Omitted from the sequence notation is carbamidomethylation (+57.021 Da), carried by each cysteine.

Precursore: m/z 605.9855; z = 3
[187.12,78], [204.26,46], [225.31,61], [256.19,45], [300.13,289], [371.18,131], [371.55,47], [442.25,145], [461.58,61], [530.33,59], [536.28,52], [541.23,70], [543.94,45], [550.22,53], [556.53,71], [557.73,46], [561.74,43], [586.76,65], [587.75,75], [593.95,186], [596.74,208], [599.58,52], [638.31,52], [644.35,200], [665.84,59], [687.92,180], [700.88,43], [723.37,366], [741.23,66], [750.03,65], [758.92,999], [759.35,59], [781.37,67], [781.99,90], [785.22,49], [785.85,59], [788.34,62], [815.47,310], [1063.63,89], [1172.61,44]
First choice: DALAAVESVMGKPLAESK - fairly confident, 90%
Modified residues: none | Formula: C78H134N20O27S | Calculated monoisotopic mass: 1814.9448 Da | Precursor mass error: -5.6 ppm | Intensity explained: 63% | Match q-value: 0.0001 | Protein's organism: Prymnesium parvum
Peaks accounted for: 644.35 is y6; 638.31 is y12++; 687.92 is y13++; 723.37 is y14++; 758.92 is y15++; 815.47 is y16++; 187.12 is b2; 300.13 is b3; 371.18 is b4; 442.25 is b5; 541.23 is b6; 1172.61 is b12; 586.76 is b12++; 750.03 is y15-H2O++

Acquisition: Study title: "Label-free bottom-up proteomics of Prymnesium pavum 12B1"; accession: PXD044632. Sample origin: Prymnesium parvum. Sample conditions: strain: 12B1; material: lyophilized cell pellet; extract: tryptic peptides (urea/SDS lysate). Digestion of the proteins employed trypsin. Spectra were recorded on Orbitrap Fusion using CID fragmentation. Fragments were measured at unit resolution, so match them within 0.5 m/z.